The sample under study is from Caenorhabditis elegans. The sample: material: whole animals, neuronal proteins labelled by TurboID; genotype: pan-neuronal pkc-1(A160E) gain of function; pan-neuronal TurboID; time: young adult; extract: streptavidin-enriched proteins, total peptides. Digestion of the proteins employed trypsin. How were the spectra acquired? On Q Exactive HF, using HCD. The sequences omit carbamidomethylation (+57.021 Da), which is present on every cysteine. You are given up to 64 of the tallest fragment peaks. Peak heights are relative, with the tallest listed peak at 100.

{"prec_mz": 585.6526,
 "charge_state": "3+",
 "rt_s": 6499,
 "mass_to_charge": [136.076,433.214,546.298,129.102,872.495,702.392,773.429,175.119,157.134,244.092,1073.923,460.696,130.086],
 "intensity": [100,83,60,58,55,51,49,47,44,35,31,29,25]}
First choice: AIEENNLVVAGVLSGNR
P(correct): 0.90
Molecular formula: C74H127N23O26
Theoretical neutral mass: 1753.9323 Da
Explained intensity: 64%
Backbone bonds with an ion: 6 of 16
Source protein: Cytoplasmic aconitate hydratase (aco-1, Q23500)
Protein positions: 519-535
Taxon: Caenorhabditis elegans
Peaks accounted for: 175.119 y1, 433.214 y4, 546.298 y5, 702.392 y7, 773.429 y8, 872.495 y9, 157.134 a2, 244.092 EN internal